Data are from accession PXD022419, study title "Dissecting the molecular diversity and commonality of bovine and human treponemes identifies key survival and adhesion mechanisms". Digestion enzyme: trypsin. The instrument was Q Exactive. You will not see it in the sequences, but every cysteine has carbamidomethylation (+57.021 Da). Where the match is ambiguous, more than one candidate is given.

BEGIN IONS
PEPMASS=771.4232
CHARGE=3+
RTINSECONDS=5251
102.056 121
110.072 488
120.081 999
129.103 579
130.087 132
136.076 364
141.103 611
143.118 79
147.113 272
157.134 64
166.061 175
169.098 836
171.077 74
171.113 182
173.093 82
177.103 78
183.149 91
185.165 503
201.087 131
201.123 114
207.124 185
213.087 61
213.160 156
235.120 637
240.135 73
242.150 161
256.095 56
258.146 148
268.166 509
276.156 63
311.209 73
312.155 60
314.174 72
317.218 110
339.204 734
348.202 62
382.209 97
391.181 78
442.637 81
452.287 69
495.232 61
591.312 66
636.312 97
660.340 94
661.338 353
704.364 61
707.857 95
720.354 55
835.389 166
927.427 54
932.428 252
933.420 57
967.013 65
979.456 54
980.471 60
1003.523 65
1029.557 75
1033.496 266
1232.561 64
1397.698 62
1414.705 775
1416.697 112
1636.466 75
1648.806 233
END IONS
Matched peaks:
- 147.113: y1 +K
- 276.156: y2 +E
- 391.181: y3 +D
- 704.364: y6 +NAK
- 835.389: y7 +M
- 1033.496: y9 +PT
- 1414.705: y13
- 707.857: y13^2
- 1648.806: y15 +PH
- 213.160: b2 +IV
- 129.103: y1-18
- 130.087: y1-17
- 258.146: y2-18
- 1397.698: y13-17
- 185.165: a2
- 242.150: internal AVA
- 268.166: internal VPA
- 339.204: internal PAVA
- 348.202: internal IPH
- 382.209: internal PLGN
- 452.287: internal PAVAI
- 102.056: imm. E
- 110.072: imm. H
Hits:
#1 IVPAVAIPHPLGNPTMNAKDEK (probable)
Modifications: none
Molecular formula: C103H170N28O30S
Calculated monoisotopic mass: 2311.2358 Da
Mass error: +5.2 ppm
Share of listed intensity explained: 46%
Bond coverage: 9 of 21
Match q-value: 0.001
Source protein: Glycine reductase complex component B subunit gamma (HMPREF9195_00485, A0AA87TFP9)
Position in protein: 29-50
Observed mass: 2311.248 Da